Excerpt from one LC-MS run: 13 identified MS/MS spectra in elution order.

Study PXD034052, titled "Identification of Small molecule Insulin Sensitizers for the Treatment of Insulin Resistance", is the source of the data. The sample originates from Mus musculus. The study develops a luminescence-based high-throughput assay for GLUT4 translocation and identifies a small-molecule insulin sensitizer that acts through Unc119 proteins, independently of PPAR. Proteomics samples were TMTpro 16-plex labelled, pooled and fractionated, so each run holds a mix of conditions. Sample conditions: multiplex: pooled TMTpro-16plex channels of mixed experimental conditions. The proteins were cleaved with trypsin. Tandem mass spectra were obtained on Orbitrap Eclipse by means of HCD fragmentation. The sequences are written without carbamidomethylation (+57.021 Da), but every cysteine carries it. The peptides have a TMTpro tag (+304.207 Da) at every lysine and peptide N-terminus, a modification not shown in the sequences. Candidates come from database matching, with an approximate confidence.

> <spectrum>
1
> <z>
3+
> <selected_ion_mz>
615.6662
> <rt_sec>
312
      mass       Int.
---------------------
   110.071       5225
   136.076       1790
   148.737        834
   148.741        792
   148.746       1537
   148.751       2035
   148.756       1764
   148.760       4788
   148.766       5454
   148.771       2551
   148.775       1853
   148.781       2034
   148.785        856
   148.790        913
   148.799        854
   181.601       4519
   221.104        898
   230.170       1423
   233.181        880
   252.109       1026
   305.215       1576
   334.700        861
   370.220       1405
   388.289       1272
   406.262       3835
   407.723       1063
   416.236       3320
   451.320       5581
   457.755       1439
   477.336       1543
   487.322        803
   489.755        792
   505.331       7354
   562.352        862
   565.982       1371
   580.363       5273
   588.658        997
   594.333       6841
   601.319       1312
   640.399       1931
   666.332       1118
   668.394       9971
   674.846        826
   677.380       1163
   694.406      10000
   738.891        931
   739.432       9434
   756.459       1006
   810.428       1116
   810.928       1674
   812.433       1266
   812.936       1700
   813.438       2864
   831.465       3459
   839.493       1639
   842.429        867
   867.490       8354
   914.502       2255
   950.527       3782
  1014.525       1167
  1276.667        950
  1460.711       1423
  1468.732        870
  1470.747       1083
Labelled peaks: H immonium (110.07) | Y immonium (136.08) | HN internal (252.11) | tag ion (305.22) | b1 (406.26) | y4-NH3^2+ (407.72) | y4^2+ (416.24) | y1 (451.32) | y5-CH4SO^2+ (457.76) | a2 (477.34) | b2-H2O (487.32) | y5^2+ (489.76) | b2 (505.33) | y2-H2O (562.35) | y2 (580.36) | parent-CH4SO^3+ (594.33) | a3 (640.40) | b3 (668.39) | y3-NH3 (677.38) | y3 (694.41) | b4 (739.43) | y4 (831.47) | a5 (839.49) | b5 (867.49) | y5-CH4SO (914.50) | b6-CH4SO (950.53) | b6 (1014.53) | y8-CH4SO (1276.67)
Peptide call: TVYAQM[+15.9949]HNEK 0.99

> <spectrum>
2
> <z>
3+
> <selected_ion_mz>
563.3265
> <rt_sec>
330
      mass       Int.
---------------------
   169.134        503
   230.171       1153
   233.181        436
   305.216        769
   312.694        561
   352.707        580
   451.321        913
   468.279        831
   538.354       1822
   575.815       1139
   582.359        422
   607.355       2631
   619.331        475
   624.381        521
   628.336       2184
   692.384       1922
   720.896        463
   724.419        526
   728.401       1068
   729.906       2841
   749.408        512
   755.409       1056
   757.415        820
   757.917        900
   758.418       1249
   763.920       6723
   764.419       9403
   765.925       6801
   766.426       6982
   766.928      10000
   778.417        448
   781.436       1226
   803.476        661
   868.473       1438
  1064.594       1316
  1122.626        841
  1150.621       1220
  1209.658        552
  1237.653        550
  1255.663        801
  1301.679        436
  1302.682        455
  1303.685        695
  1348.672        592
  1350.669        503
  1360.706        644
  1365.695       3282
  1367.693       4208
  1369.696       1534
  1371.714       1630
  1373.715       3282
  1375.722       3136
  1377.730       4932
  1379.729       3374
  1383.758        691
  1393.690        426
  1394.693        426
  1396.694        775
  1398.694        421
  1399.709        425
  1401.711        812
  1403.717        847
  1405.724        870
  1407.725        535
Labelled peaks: tag ion (305.22) | b2^2+ (312.69) | b3-NH3^2+ (352.71) | y1 (451.32) | b1 (468.28) | y2 (538.35) | b8^2+ (575.82) | b2-NH3 (607.36) | b9^2+ (619.33) | b2 (624.38) | y4 (724.42) | y5-NH3 (764.42) | y5 (781.44) | b4-NH3 (803.48) | y6 (868.47) | y8 (1064.59) | a8 (1122.63) | b8 (1150.62) | a9 (1209.66) | b9 (1237.65)
Peptide call: YRPVSGGESK 0.99

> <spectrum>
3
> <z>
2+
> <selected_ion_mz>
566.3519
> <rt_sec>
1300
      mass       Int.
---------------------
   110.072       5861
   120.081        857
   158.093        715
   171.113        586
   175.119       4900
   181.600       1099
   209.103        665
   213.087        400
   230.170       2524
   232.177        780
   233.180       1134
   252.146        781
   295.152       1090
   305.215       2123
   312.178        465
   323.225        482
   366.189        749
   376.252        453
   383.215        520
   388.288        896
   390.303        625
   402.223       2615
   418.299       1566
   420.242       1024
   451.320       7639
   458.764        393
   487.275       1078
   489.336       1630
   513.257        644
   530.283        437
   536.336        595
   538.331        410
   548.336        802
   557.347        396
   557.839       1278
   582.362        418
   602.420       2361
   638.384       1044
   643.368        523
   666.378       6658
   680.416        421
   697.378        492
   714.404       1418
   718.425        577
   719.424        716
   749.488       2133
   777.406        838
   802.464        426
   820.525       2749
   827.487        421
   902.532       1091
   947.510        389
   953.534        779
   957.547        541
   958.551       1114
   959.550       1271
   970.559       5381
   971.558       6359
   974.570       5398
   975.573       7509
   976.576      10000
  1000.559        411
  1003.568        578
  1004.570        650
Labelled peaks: H immonium (110.07) | F immonium (120.08) | y1-NH3 (158.09) | y1 (175.12) | y2-NH3 (295.15) | tag ion (305.22) | y2 (312.18) | y3-NH3 (366.19) | y3 (383.22) | a1 (390.30) | b1 (418.30) | b2 (489.34) | y4-NH3 (513.26) | y4 (530.28) | parent-H2O^2+ (557.35) | parent-NH3^2+ (557.84) | b3 (602.42) | y5 (643.37) | y6-NH3 (697.38) | y6 (714.40) | b4 (749.49) | b5 (820.53)
Peptide call: LALFAHR 0.99

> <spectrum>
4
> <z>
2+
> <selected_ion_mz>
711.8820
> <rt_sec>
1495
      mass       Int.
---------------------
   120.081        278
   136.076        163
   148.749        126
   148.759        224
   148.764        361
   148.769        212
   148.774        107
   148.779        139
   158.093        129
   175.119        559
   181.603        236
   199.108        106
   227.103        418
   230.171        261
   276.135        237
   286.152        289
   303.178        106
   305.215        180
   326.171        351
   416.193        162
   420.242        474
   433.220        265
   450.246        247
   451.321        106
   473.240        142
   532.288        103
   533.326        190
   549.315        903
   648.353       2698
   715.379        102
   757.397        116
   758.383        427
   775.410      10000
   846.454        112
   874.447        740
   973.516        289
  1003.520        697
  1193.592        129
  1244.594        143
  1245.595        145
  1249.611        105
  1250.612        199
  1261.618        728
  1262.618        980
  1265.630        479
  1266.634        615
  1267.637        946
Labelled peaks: F immonium (120.08) | y1-NH3 (158.09) | y1 (175.12) | PE-CO internal (199.11) | PE internal (227.10) | FQ internal (276.14) | y2-NH3 (286.15) | y2 (303.18) | tag ion (305.22) | LDP internal (326.17) | b1 (420.24) | y3-NH3 (433.22) | y3 (450.25) | PEVF internal (473.24) | y4-NH3 (532.29) | b2 (533.33) | y4 (549.32) | b3 (648.35) | y6-H2O (757.40) | y6-NH3 (758.38) | y6 (775.41) | a5 (846.45) | b5 (874.45) | b6 (973.52) | y8 (1003.52)
Peptide call: DLDPEVFQR 0.99

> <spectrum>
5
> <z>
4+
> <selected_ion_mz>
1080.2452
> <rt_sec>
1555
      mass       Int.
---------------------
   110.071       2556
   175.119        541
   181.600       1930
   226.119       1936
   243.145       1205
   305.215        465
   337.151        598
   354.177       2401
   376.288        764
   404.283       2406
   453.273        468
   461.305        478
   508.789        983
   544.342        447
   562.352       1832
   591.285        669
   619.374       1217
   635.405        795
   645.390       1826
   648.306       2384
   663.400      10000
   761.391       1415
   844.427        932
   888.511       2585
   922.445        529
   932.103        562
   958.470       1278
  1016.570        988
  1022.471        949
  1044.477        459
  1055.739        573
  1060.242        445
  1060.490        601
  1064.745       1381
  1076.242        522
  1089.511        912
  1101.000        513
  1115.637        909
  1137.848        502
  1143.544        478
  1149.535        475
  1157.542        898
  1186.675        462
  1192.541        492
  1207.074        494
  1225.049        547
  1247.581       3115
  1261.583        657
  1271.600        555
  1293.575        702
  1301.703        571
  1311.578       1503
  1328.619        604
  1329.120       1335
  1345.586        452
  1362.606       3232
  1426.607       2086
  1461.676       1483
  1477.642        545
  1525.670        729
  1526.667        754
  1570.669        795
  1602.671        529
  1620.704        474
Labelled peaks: H immonium (110.07) | y1 (175.12) | PQ internal (226.12) | tag ion (305.22) | PQQ internal (354.18) | a1 (376.29) | b1 (404.28) | b2 (461.31) | b3-H2O (544.34) | b3 (562.35) | y7 (591.29) | a4 (635.41) | b4-H2O (645.39) | y8 (648.31) | b4 (663.40) | y9 (761.39) | y10-CH4SO (844.43) | b6 (888.51) | y11-CH4SO (958.47) | b7 (1016.57) | y11 (1022.47) | y12-CH4SO (1089.51) | b19^2+ (1101.00) | b8 (1115.64) | b20^2+ (1157.54) | b9 (1186.68) | b21^2+ (1207.07) | y14-CH4SO (1247.58) | b22^2+ (1271.60) | y14-H2O (1293.58) | b10 (1301.70) | y14 (1311.58) | b23^2+ (1328.62) | b23^2+ isotope (1329.12) | y15-CH4SO (1362.61) | y15 (1426.61) | y16-CH4SO (1461.68) | y16 (1525.67) | y16 isotope (1526.67)
Peptide call: VGTTPQQVADSDDDHSEGGLVENHVDGTMNM[+15.9949]LGGGSSAGR 0.85 or VGTTPQQVADSDDDHSEGGLVENHVDGTM[+15.9949]NMLGGGSSAGR 0.15

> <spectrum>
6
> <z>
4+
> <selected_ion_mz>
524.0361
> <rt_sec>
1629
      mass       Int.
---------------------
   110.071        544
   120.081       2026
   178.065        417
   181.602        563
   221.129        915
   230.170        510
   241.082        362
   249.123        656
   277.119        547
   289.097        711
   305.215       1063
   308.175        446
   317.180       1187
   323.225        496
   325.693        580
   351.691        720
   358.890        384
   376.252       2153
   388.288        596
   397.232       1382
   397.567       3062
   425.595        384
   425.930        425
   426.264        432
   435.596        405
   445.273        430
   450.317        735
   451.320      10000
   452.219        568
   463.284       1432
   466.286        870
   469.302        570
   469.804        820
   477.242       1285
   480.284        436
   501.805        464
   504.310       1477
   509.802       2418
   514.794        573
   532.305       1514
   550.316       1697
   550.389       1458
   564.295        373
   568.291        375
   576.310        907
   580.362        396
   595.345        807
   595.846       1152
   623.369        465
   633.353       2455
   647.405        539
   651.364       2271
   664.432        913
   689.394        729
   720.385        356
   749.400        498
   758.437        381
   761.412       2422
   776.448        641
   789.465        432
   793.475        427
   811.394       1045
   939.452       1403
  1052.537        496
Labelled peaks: F immonium (120.08) | TF-CO internal (221.13) | TF internal (249.12) | FE internal (277.12) | CQ internal (289.10) | tag ion (305.22) | b1 (376.25) | b2-H2O (445.27) | y1 (451.32) | b2 (463.28) | b3-H2O (532.31) | b3 (550.32) | y2 (550.39) | a4 (623.37) | b4-H2O (633.35) | y3-NH3 (647.41) | b4 (651.36) | y3 (664.43) | y4-NH3 (776.45) | y4 (793.48) | b5 (811.39) | b6 (939.45) | b7 (1052.54)
Peptide call: ASSTCQLTFENVK 0.99

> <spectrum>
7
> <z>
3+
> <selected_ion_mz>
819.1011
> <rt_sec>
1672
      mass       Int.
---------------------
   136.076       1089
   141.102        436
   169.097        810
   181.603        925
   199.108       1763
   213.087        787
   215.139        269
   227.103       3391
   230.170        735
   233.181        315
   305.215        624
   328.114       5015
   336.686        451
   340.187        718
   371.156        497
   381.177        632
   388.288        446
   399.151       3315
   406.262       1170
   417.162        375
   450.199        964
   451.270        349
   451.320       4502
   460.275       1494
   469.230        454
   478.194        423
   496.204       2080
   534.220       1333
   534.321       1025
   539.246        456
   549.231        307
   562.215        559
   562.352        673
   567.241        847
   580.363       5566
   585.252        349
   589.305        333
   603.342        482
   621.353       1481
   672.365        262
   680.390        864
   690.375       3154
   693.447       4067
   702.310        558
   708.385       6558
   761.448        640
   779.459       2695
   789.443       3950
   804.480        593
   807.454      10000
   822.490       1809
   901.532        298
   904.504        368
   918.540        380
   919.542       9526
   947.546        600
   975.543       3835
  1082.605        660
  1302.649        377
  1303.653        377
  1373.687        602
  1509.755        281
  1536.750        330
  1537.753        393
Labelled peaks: Y immonium (136.08) | PA-CO internal (141.10) | PA internal (169.10) | PE-CO internal (199.11) | PD internal (213.09) | PE internal (227.10) | tag ion (305.22) | PDD internal (328.11) | PEI internal (340.19) | PAPD internal (381.18) | APDD internal (399.15) | b1 (406.26) | y5-H2O^2+ (451.27) | y1 (451.32) | y5^2+ (460.28) | PEIE internal (469.23) | PAPDD internal (496.20) | b2 (534.32) | PDDAY internal (562.22) | y2-H2O (562.35) | PAPDDA internal (567.24) | y2 (580.36) | b3-H2O (603.34) | b3 (621.35) | a4 (680.39) | b4-H2O (690.38) | y3 (693.45) | b4 (708.39) | a5 (779.46) | b5-H2O (789.44) | y4-H2O (804.48) | b5 (807.45) | y4 (822.49) | y5-H2O (901.53) | b6 (904.50) | y5 (919.54) | a7 (947.55) | b7 (975.54) | y6 (1082.61) | b10 (1302.65) | b10 isotope (1303.65) | b11 (1373.69) | b12 (1536.75) | b12 isotope (1537.75)
Peptide call: TQSSVPAPDDAYPEIEK 0.99

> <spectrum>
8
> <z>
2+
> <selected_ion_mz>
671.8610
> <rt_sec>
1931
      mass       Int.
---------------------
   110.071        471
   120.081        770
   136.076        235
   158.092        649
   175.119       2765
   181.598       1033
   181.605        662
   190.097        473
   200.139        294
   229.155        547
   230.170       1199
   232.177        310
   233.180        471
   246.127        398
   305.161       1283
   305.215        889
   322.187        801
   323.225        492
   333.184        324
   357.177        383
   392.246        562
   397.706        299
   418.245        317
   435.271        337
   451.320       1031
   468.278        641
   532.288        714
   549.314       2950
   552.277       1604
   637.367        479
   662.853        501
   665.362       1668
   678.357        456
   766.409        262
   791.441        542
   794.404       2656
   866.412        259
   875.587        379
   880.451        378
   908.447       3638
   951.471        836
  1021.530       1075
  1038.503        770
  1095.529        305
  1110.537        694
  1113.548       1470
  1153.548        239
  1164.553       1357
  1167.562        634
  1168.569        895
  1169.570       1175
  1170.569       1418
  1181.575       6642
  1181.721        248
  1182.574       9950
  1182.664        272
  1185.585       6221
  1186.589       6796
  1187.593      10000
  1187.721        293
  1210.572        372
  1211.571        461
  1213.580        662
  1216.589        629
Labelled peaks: F immonium (120.08) | y1-NH3 (158.09) | y1 (175.12) | y2-NH3 (305.16) | tag ion (305.22) | y2 (322.19) | IEN internal (357.18) | b1 (392.25) | y3-NH3 (418.25) | y3 (435.27) | y4-NH3 (532.29) | y4 (549.31) | b2 (552.28) | a3 (637.37) | parent-H2O^2+ (662.85) | b3 (665.36) | y5 (678.36) | a4 (766.41) | y6 (791.44) | b4 (794.40) | a5 (880.45) | b5 (908.45) | y7 (951.47) | b6 (1021.53)
Peptide call: SCIENIFR 0.99

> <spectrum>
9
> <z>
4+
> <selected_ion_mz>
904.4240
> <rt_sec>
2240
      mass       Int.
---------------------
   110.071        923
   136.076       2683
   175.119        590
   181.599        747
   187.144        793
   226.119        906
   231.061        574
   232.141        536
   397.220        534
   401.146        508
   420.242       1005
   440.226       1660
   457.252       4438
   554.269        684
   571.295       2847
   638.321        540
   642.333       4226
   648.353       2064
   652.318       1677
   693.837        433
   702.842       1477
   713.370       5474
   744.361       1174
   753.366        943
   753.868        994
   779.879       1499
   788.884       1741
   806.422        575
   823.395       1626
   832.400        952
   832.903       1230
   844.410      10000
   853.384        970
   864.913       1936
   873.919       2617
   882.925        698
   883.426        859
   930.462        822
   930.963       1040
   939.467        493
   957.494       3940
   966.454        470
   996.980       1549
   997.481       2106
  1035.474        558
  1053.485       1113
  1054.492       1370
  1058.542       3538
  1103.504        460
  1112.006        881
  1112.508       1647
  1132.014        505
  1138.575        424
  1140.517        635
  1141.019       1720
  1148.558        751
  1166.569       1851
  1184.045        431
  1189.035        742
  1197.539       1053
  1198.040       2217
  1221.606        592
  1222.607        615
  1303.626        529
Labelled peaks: H immonium (110.07) | Y immonium (136.08) | y1 (175.12) | PQ internal (226.12) | DD internal (231.06) | y2 (232.14) | b1 (420.24) | y4-NH3 (440.23) | y4 (457.25) | y5-NH3 (554.27) | y5 (571.30) | y6 (642.33) | b3 (648.35) | b9^2+ (652.32) | b10-H2O^2+ (693.84) | b10^2+ (702.84) | y7 (713.37) | b11-H2O^2+ (744.36) | b11^2+ (753.37) | b11^2+ isotope (753.87) | b12-H2O^2+ (779.88) | b12^2+ (788.88) | b5 (806.42) | b13-H2O^2+ (823.40) | b13^2+ (832.40) | b13^2+ isotope (832.90) | y8 (844.41) | b14-H2O^2+ (873.92) | b14^2+ (882.93) | b14^2+ isotope (883.43) | b15-H2O^2+ (930.46) | b15-H2O^2+ isotope (930.96) | b15^2+ (939.47) | y9 (957.49) | b6 (966.45) | b16^2+ (996.98) | b16^2+ isotope (997.48) | b7-H2O (1035.47) | b7 (1053.49) | b17^2+ (1054.49) | y10 (1058.54) | b18^2+ (1112.01) | b18^2+ isotope (1112.51) | a8 (1138.58) | b19^2+ (1140.52) | b8-H2O (1148.56) | b8 (1166.57) | b20-NH3^2+ (1189.04) | b20^2+ (1197.54) | b20^2+ isotope (1198.04) | y11 (1221.61) | y11 isotope (1222.61) | b9 (1303.63)
Peptide call: DLDGTCSLHTTASTLDDDGNYTIMAANPQGR 0.99

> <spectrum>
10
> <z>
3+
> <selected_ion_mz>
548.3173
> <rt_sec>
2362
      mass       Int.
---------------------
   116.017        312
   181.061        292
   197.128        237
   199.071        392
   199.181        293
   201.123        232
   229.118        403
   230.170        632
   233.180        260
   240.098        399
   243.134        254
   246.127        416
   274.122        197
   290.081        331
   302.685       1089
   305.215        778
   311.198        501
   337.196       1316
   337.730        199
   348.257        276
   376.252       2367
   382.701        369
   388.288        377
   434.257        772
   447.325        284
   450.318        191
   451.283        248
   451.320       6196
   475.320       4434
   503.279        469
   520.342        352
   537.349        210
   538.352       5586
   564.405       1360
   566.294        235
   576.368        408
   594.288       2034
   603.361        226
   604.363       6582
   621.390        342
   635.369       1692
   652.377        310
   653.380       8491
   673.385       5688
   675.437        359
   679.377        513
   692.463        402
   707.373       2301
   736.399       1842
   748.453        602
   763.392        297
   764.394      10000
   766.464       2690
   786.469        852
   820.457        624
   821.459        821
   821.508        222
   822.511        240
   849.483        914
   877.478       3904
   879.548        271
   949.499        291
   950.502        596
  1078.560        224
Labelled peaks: VE-CO internal (201.12) | VE internal (229.12) | CL-CO internal (246.13) | CL internal (274.12) | EC internal (290.08) | tag ion (305.22) | a1 (348.26) | b1 (376.25) | a2 (447.33) | y1 (451.32) | b2 (475.32) | y2-H2O (520.34) | y2 (538.35) | a3 (576.37) | b3 (604.36) | y3-H2O (635.37) | y3 (653.38) | a4 (736.40) | y4-H2O (748.45) | b4 (764.39) | y4 (766.46) | a5 (849.48) | b5 (877.48) | y5 (879.55)
Peptide call: AVECLLDSK 0.99

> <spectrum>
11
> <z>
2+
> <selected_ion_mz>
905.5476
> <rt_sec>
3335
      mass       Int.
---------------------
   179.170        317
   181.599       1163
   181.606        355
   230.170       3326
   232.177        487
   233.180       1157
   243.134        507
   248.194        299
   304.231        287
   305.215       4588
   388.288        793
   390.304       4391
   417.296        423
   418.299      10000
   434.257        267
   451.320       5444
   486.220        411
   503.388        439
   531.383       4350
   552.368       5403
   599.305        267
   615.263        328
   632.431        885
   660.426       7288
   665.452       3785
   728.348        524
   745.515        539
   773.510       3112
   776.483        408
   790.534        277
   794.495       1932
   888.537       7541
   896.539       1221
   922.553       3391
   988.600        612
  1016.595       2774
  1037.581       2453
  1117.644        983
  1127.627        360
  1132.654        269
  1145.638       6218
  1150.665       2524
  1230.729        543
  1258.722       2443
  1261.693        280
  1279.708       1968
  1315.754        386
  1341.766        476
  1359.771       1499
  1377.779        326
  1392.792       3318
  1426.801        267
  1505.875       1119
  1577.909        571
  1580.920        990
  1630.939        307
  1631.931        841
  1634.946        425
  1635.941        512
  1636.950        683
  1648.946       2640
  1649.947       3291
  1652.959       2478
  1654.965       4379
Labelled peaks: LE internal (243.13) | tag ion (305.22) | a1 (390.30) | b1 (418.30) | y1 (451.32) | ELDQ internal (486.22) | a2 (503.39) | b2 (531.38) | y2 (552.37) | a3 (632.43) | b3 (660.43) | y3 (665.45) | a4 (745.52) | b4 (773.51) | y4-H2O (776.48) | y4 (794.50) | b5 (888.54) | parent-H2O^2+ (896.54) | y5 (922.55) | a6 (988.60) | b6 (1016.60) | y6 (1037.58) | a7 (1117.64) | b7-H2O (1127.63) | y7-H2O (1132.65) | b7 (1145.64) | y7 (1150.67) | a8 (1230.73) | b8 (1258.72) | y8-H2O (1261.69) | y8 (1279.71) | b9-H2O (1341.77) | b9 (1359.77) | y9 (1392.79)
Peptide call: ILELDQELTK 0.99

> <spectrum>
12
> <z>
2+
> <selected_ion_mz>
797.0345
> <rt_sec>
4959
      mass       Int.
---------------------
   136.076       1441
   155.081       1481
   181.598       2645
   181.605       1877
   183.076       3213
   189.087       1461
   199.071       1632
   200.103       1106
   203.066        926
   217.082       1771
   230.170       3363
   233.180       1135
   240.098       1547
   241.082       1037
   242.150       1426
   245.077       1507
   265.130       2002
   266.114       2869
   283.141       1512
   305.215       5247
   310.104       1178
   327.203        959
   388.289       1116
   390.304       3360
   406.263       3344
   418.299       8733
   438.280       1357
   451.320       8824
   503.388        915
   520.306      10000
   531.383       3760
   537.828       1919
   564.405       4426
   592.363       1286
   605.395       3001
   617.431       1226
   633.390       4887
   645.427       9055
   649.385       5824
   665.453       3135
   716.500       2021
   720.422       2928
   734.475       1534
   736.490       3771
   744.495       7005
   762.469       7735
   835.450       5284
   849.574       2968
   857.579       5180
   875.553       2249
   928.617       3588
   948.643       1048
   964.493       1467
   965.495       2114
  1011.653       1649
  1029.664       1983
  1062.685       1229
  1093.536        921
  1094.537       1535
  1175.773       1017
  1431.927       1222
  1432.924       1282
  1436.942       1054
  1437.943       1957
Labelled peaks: tag ion (305.22) | LNV internal (327.20) | a1 (390.30) | b1 (418.30) | y1 (451.32) | a2 (503.39) | b2 (531.38) | y2 (564.41) | a3 (617.43) | b3 (645.43) | y3 (665.45) | a4 (716.50) | y4 (736.49) | b4 (744.50) | y5 (849.57) | b5 (857.58) | b6 (928.62) | y6 (948.64) | b7-H2O (1011.65) | b7 (1029.66) | y7 (1062.69) | y8 (1175.77)
Peptide call: LLNVLATIK 0.99

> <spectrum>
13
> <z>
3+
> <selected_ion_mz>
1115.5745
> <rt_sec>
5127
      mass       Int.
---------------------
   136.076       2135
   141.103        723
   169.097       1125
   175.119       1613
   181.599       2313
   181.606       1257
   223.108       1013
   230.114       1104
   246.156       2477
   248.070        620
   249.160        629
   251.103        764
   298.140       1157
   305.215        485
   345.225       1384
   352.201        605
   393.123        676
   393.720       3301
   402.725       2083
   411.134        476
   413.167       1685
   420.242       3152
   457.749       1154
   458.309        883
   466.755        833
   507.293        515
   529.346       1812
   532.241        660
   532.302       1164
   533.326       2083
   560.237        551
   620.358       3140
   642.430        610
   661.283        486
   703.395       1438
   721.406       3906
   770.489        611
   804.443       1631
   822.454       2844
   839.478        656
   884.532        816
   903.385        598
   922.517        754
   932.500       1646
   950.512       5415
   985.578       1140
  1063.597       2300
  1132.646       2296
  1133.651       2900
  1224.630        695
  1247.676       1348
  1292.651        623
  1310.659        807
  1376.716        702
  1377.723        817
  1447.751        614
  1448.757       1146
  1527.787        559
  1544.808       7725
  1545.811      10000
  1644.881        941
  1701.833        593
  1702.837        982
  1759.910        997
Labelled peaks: Y immonium (136.08) | PA-CO internal (141.10) | PA internal (169.10) | y1 (175.12) | SY-CO internal (223.11) | TQ internal (230.11) | y2 (246.16) | CS internal (248.07) | SY internal (251.10) | PAE internal (298.14) | tag ion (305.22) | y3 (345.23) | CSY-H2O internal (393.12) | CSY internal (411.13) | PAED internal (413.17) | b1 (420.24) | y4 (458.31) | y5 (529.35) | b2 (533.33) | PAEDF internal (560.24) | b3 (620.36) | y6 (642.43) | PAEDFT internal (661.28) | b4-H2O (703.40) | b4 (721.41) | y7 (770.49) | b5-H2O (804.44) | b5 (822.45) | y8 (884.53) | a6 (922.52) | b6-H2O (932.50) | b6 (950.51) | y9 (985.58) | b7 (1063.60) | y10 (1132.65) | y10 isotope (1133.65) | y11 (1247.68) | b9-H2O (1292.65) | b9 (1310.66) | y12 (1376.72) | y12 isotope (1377.72) | y13 (1447.75) | y14-NH3 (1527.79) | y14 (1544.81) | y14 isotope (1545.81) | b12 (1701.83) | b12 isotope (1702.84)
Peptide call: DLSTTQLCSYLDVPAEDFTNQIALVAR 0.99